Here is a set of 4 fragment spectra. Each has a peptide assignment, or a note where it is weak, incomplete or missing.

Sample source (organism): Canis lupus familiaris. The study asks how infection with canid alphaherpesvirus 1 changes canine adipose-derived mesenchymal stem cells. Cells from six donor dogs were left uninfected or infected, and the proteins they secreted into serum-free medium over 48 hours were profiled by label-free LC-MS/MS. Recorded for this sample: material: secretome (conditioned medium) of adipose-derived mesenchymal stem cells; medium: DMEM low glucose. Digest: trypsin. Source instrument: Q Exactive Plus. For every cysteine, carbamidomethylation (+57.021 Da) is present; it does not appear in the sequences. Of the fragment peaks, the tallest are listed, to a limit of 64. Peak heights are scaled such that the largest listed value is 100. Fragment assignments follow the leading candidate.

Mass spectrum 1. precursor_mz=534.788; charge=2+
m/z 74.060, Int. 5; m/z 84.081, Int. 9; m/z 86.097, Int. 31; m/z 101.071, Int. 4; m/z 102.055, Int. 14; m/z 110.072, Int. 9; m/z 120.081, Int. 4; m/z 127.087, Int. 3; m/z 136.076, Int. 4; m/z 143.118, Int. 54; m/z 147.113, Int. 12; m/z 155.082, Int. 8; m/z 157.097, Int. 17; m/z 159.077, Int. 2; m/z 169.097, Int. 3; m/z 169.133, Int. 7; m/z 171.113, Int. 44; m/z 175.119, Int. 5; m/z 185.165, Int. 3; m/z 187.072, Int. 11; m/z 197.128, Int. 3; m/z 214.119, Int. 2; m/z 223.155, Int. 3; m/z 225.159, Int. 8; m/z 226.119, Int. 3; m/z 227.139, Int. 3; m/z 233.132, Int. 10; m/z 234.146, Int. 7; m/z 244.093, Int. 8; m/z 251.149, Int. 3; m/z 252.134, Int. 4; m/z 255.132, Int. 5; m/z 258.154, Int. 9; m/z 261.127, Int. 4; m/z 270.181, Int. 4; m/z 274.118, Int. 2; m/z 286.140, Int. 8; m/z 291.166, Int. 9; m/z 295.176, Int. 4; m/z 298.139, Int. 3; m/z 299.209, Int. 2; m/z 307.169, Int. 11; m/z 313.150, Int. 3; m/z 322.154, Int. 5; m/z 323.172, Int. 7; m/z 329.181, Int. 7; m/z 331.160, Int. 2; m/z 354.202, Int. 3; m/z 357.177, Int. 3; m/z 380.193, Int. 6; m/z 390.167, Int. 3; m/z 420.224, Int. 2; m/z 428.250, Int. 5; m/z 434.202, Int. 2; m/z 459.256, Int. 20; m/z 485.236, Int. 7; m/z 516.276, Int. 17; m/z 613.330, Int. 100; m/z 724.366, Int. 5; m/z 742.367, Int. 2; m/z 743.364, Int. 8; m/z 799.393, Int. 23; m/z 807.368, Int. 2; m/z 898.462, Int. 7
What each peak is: Imm-K-NH3 (84.081); Imm-L/I (86.097); Imm-E (102.055); internal PG-CO (127.087); a2 (143.118); y1 (147.113); internal PG (155.082); internal VG (157.097); internal GE-CO (159.077); internal PA (169.097); b2 (171.113); internal GE (187.072); internal GPA (226.119); y2 (234.146); internal PGP (252.134); b3 (270.181); internal VGE (286.140); y3 (291.166); y7 2+ (307.169); internal PAGS (313.150); internal PGPA (323.172); internal PGPAG (380.193); y5 (459.256); y6 (516.276); y7 (613.330); y8-H2O (724.366); y8 (742.367); y9 (799.393); y10 (898.462)
Proposed peptide: GIVGEPGPAGSK
How sure: 50%
Alternatives: GLVGEPGPAGSK 50%
The I/L forms fit the peaks equally well.

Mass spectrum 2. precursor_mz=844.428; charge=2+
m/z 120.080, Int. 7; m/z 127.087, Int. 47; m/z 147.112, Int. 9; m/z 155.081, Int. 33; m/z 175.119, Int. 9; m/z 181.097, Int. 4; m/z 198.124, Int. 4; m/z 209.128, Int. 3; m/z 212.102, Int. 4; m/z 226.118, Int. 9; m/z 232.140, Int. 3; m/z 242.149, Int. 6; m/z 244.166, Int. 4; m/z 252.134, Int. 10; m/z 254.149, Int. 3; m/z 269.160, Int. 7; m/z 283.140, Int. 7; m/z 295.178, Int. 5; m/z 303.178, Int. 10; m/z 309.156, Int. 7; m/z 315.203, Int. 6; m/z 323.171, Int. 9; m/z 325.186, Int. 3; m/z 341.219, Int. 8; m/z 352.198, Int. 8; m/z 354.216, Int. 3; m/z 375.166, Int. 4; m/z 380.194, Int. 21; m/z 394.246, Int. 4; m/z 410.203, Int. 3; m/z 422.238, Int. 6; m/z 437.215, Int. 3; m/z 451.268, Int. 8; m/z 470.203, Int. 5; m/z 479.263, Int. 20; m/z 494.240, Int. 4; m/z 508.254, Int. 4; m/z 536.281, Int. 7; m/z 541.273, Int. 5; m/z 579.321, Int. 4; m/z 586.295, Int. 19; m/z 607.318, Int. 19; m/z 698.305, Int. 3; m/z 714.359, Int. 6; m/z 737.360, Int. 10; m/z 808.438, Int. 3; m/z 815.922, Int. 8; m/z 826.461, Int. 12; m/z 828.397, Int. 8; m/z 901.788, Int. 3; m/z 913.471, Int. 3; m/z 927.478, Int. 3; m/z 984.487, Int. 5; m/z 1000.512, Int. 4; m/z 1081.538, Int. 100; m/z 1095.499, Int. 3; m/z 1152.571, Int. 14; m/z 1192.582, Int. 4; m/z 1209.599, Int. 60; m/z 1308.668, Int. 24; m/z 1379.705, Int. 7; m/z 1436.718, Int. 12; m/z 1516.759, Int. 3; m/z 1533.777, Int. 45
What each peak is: a2 (127.087); b2 (155.081); y1 (175.119); internal PGA (226.118); y2 (232.140); b3 (252.134); internal PGV (254.149); internal GAPG (283.140); y3 (303.178); b4 (309.156); internal PPGA (323.171); internal PGAV (325.186); a5 (352.198); b5 (380.194); internal PPGAV (422.238); a6 (451.268); b6 (479.263); b7 (536.281); y12 2+ (541.273); a8 (579.321); y6 (586.295); b8 (607.318); y8 (714.359); y19 2+ (815.922); y9 (828.397); y11 (984.487); y12 (1081.538); y13 (1152.571); y14-NH3 (1192.582); y14 (1209.599); y15 (1308.668); y16 (1379.705); y17 (1436.718); y18-NH3 (1516.759); y18 (1533.777)
Proposed peptide: GPPGAVGAPGVNGAPGEAGR
How sure: 99%
Modified residues: none
Intensity explained: 80%
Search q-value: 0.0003
Protein match: Collagen alpha-2(I) chain (COL1A2, O46392)
Position in protein: 907-926

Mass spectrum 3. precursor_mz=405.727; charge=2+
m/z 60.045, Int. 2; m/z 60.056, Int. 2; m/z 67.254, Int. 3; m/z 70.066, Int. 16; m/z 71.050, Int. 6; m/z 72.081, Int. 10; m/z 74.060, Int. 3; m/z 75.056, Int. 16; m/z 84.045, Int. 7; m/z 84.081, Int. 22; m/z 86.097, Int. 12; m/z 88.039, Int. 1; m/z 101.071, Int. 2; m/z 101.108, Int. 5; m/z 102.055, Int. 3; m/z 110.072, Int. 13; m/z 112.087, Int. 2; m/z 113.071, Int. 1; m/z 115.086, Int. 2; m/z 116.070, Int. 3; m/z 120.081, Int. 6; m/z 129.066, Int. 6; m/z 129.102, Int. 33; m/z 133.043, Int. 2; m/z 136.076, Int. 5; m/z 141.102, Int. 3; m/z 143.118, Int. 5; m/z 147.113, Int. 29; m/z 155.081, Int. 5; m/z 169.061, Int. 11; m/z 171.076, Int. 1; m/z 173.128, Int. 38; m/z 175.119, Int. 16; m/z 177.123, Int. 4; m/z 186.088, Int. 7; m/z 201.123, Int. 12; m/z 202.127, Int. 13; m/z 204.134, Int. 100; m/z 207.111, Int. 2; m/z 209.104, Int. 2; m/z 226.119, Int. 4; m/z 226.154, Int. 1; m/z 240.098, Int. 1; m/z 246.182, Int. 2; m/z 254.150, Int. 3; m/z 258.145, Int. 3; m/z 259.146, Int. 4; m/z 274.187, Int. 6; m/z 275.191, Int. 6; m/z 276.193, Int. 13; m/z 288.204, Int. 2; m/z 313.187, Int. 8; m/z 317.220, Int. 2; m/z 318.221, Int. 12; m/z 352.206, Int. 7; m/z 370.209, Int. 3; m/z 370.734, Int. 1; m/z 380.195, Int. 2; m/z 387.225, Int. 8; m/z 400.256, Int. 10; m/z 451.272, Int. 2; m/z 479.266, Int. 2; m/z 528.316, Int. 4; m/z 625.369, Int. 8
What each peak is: Imm-P (70.066); Imm-V (72.081); Imm-Q-NH3 (84.045); Imm-K-NH3 (84.081); Imm-Q (101.071); Imm-K (101.108); y1-H2O (129.102); y1 (147.113); b2-NH3 (169.061); b2 (186.088); y2 (246.182); y7 2+ (313.187); y4 (400.256); y6 (528.316); y7 (625.369)
Proposed peptide: GQPGAPGVK
How sure: 95%
Modified residues: none
Intensity explained: 32%
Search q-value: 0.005
Protein match: Collagen alpha-2(I) chain (COL1A2, O46392)
Position in protein: 190-198

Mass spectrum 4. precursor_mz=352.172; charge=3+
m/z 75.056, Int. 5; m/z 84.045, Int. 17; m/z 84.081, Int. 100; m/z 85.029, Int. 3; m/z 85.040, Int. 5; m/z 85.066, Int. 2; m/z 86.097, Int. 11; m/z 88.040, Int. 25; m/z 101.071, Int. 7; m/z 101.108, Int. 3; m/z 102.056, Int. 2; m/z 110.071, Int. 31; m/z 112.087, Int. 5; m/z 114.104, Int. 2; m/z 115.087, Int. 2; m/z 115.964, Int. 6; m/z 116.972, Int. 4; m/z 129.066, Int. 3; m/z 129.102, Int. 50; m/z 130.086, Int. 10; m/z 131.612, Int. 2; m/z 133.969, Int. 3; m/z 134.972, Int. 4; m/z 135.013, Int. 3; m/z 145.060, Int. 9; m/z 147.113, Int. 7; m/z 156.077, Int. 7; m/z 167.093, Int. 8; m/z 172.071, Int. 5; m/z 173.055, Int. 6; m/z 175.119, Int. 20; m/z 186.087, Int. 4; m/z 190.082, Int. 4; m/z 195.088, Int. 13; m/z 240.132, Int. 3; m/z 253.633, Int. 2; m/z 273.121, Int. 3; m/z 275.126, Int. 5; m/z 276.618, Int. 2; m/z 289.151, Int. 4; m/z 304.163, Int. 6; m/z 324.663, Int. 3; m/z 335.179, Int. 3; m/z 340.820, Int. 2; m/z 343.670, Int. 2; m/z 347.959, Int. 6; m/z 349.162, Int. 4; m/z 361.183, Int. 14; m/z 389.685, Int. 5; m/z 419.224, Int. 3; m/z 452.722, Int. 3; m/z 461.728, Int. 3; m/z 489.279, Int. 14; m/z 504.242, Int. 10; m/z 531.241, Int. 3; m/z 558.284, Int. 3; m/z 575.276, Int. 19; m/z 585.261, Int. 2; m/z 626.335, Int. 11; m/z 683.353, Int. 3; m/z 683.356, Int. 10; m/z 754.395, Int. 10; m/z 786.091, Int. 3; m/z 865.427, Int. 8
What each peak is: Imm-E-H2O (84.045); Imm-K-NH3 (84.081); a1 (88.040); Imm-Q (101.071); Imm-K (101.108); Imm-E (102.056); Imm-H (110.071); Imm-R-NH3 (112.087); a2 (145.060); b2 (173.055); y1 (175.119); a3 (273.121); y2 (304.163); y3 (361.183); y9-NH3 2+ (461.728); y4 (489.279); y5 (626.335); y6 (683.356); y7 (754.395); y8-NH3 (865.427)
Proposed peptide: DGQAGHKGER
How sure: 99%
Modified residues: none
Intensity explained: 54%
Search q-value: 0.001
Protein match: Collagen alpha-2(I) chain (COL1A2, O46392)
Position in protein: 939-948